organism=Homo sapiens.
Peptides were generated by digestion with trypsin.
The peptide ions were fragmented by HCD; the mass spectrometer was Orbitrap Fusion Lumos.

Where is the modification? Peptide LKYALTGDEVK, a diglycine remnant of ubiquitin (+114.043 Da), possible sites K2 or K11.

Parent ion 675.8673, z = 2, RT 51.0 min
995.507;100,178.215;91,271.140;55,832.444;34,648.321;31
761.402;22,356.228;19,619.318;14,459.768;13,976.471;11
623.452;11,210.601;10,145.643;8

Placement on K2 fits y6 at 648.321, y8 at 832.444 and y9 at 995.507; placement on K11 does not. The location is K2: LK[GG]YALTGDEVK.

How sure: 99%
Identified fragments: y6 = 648.32, y7 = 761.40, y8 = 832.44, y9 = 995.51, y10²⁺ = 619.32, b2 = 356.23